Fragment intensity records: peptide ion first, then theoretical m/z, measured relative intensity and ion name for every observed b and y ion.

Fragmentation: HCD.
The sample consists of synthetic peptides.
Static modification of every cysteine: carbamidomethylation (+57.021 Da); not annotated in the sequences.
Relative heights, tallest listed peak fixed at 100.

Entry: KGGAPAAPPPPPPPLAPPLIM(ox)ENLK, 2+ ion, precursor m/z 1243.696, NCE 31
147.113	2	y1
186.124	3	b2
260.197	2	y2
314.182	8	b4
374.240	6	y3
411.235	8	b5
482.272	10	b6
503.282	6	y4
519.790	2	b12++
553.309	100	b7
568.317	5	b13++
650.362	28	b8
673.385	1	b15++
676.386	3	y12++
708.904	4	b16++
724.913	11	y13++
747.415	19	b9
757.430	2	b17++
763.402	4	y6
773.439	32	y14++
805.956	1	b18++
821.965	30	y15++
844.468	10	b10
862.498	2	b19++
870.492	67	y16++
919.018	18	y17++
941.520	8	b11
967.545	39	y18++
973.539	2	y8
1038.573	4	b12
1070.591	37	y9
1087.108	3	y21++
1135.626	2	b13
1141.629	5	y10
1345.763	4	b15
1351.765	5	y12
1416.800	31	b16
1448.818	9	y13
1513.853	3	b17
1545.871	16	y14
1642.924	14	y15
1739.976	20	y16
1837.073	10	b20
1934.082	12	y18

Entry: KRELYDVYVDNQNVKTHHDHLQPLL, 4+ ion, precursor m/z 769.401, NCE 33
132.102	19	y1
245.186	29	y2
285.203	4	b2
342.239	100	y3
345.700	8	b5++
403.214	86	b6++
404.216	6	y10+++
414.246	3	b3
452.748	62	b7++
470.297	6	y4
527.330	10	b4
534.280	43	b8++
583.814	14	b9++
605.820	7	y10++
641.327	19	b10++
690.393	17	b5
698.349	10	b11++
762.378	10	b12++
785.721	6	b19+++
805.420	97	b6
819.400	14	b13++
831.407	15	b20+++
868.934	6	b14++
869.102	29	b21+++
897.474	18	y15++
904.489	65	b7
911.788	65	b22+++
954.987	21	y16++
972.526	8	y8
983.505	4	b16++
1004.522	15	y17++
1052.035	6	b17++
1067.552	29	b8
1086.053	14	y18++
1166.620	6	b9
1178.078	7	b19++
1210.633	7	y10
1281.647	8	b10

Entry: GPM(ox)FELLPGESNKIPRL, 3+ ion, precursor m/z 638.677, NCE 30
155.081	10	b2
302.117	14	b3
370.742	1	y6++
385.256	19	y3
414.259	5	y7++
449.185	5	b4
498.340	10	y4
507.291	3	y9++
555.817	100	y10++
578.228	7	b5
612.359	30	y11++
626.435	4	y5
668.901	16	y12++
691.312	7	b6
733.422	21	y13++
804.396	6	b7
806.956	32	y14++
827.510	6	y7
880.474	9	y15++
956.552	1	y8
1013.574	5	y9
1110.627	39	y10
1223.711	3	y11

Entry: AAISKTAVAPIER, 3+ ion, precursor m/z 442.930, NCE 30
143.081	14	b2
175.119	14	y1
256.166	3	b3
257.653	58	y4++
293.171	6	y5++
304.162	10	y2
343.198	5	b4
417.246	22	y3
471.293	5	b5
492.795	12	y9++
514.298	100	y4
536.311	8	y10++
572.340	5	b6
585.336	31	y5
592.854	7	y11++
628.372	4	y12++
643.377	15	b7
684.404	10	y6
742.446	10	b8
755.441	12	y7
813.483	2	b9
856.489	19	y8
984.584	1	y9
1071.616	1	y10

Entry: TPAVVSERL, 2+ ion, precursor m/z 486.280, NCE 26
199.108	28	b2
270.145	38	b3
288.203	3	y2
302.177	1	y5++
369.213	26	b4
387.229	1	y7++
417.246	4	y3
420.732	5	b8++
435.756	100	y8++
468.282	7	b5
504.278	40	y4
603.346	88	y5
702.414	41	y6
773.452	53	y7
870.504	6	y8

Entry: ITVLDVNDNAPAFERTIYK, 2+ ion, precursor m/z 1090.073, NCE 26
310.176	40	y2
314.207	20	b3
542.318	40	b5
819.418	60	y14++
870.457	20	b8
933.473	40	y16++
983.007	20	y17++
1055.537	40	b10
1124.610	100	y9
1195.647	20	y10
1309.690	60	y11
1424.717	20	y12
1538.760	60	y13
1637.828	20	y14
1752.855	40	y15

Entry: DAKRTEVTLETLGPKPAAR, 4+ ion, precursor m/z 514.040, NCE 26
520.298	100	y10++
576.840	50	y11++
623.030	100	y17+++
627.364	100	y12++

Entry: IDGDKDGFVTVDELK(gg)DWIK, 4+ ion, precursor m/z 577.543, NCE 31
147.113	60	y1
229.118	46	b2
260.197	20	y2
402.224	10	y5++
424.693	6	b8++
446.276	26	y3
458.766	25	y6++
523.287	4	y7++
524.751	9	b10++
529.262	6	b5
561.303	68	y4
580.801	27	y8++
630.335	20	y9++
631.799	10	b12++
674.677	6	y16+++
680.859	20	y10++
693.685	19	y17+++
701.310	13	b7
730.393	14	y11++
732.027	35	y18+++
803.441	100	y5
848.378	51	b8
889.952	5	y14++
916.525	47	y6
947.447	21	b9
1024.484	7	b17++
1045.568	27	y7
1048.495	10	b10
1160.595	87	y8
1259.663	12	y9
1360.711	8	y10

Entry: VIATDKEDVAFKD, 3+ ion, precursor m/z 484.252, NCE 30
134.045	7	y1
213.160	31	b2
262.140	37	y2
284.197	2	b3
409.208	14	y3
476.243	7	y8++
480.245	12	y4
533.756	9	y9++
579.314	8	y5
584.280	20	y10++
619.799	100	y11++
676.341	29	y12++
694.341	6	y6
823.383	9	y7
872.436	3	b8
951.478	4	y8
1066.505	6	y9
1167.553	2	y10

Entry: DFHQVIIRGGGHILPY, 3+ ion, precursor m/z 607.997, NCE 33
182.081	7	y1
279.134	100	y2
392.218	4	y3
400.162	10	b3
528.220	5	b4
590.815	4	b11++
627.289	4	b5
659.344	52	b12++
715.886	11	b13++
740.373	1	b6
772.428	4	b14++
1180.622	2	b11
1317.681	1	b12

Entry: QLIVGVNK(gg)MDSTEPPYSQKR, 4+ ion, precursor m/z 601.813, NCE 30
175.119	4	y1
242.150	10	b2
355.234	5	b3
389.714	9	y6++
438.240	100	y7++
454.302	1	b4
511.324	1	b5
518.305	6	y4
553.285	4	y9++
560.939	4	y13+++
596.801	8	y10++
598.953	4	y14+++
610.392	1	b6
631.976	1	y15+++
650.983	7	y16+++
654.315	18	y11++
681.368	8	y5
684.006	7	y17+++
719.835	15	y12++
721.700	1	y18+++
724.435	1	b7
778.421	27	y6
840.904	3	y13++
875.473	41	y7
897.926	7	y14++
975.971	7	y16++
1004.516	3	y8
1025.505	3	y17++

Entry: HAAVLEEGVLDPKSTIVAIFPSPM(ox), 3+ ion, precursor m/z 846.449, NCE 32
166.053	8	y1
209.103	10	b2
263.106	100	y2
280.140	6	b3
350.138	8	y3
379.209	11	b4
447.191	28	y4
492.293	7	b5
594.259	11	y5
621.336	6	b6
750.378	6	b7
807.400	4	b8
830.949	1	b16++
906.468	12	b9
916.002	2	b18++
972.544	2	b19++
1019.552	9	b10
1134.579	26	b11

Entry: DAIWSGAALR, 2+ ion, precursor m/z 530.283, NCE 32
175.119	9	y1
187.071	16	b2
288.203	3	y2
300.155	12	b3
359.240	3	y3
380.709	2	y7++
430.277	3	y4
486.235	4	b4
487.299	27	y5
574.331	73	y6
760.410	100	y7
873.494	8	y8

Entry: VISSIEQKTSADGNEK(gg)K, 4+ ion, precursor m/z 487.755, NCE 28
147.113	13	y1
213.160	68	b2
300.192	4	b3
316.672	7	y4++
345.182	9	y5++
387.224	3	b4
389.251	25	y2
402.696	11	y6++
438.215	6	y7++
481.731	5	y8++
518.293	14	y3
521.265	31	y13+++
532.254	6	y9++
550.276	7	y14+++
579.287	34	y15+++
596.302	27	y10++
616.981	3	y16+++
632.336	21	y4
658.838	5	b13++
660.331	34	y11++
689.358	37	y5
715.860	57	b14++
724.852	100	y12++
781.394	66	y13++
804.385	29	y6
824.910	36	y14++
868.427	24	y15++
875.422	12	y7
962.454	11	y8
1063.501	13	y9
1191.596	4	y10